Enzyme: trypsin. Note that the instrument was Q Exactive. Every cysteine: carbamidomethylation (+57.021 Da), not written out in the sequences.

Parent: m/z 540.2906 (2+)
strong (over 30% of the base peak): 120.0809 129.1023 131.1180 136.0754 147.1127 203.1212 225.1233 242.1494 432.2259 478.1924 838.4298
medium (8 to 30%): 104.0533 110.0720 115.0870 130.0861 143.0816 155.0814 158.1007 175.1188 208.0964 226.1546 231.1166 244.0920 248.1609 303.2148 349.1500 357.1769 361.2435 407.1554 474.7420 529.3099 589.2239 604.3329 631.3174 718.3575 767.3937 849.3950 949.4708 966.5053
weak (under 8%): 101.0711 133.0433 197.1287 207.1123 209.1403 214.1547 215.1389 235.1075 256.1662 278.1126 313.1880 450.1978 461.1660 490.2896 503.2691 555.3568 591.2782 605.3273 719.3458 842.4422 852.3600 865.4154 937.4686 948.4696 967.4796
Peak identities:
  147.1127 y1
  248.1609 y2
  361.2435 y3
  490.2896 y4
  604.3329 y5
  767.3937 y6
  838.4298 y7
  966.5053 y8
  242.1494 b2
  313.1880 b3
  719.3458 b6
  129.1023 y1-H2O
  130.0861 y1-NH3
  948.4696 y8-H2O
  949.4708 y8-NH3
  474.7420 y8-H2O++
  225.1233 b2-NH3
  214.1547 a2
  349.1500 int AYN
  357.1769 int NEI
  407.1554 int YNE
  478.1924 int AYNE
  101.0711 imm Q
  136.0754 imm Y
What it could be:
- LQAYNEITK | confident, 99%
Modified residues: none
Elemental formula: C48H78N12O16
Cleavages seen: 8 of 8
Precursor neutral mass: 1078.567 Da
Residues the ladder does not order: none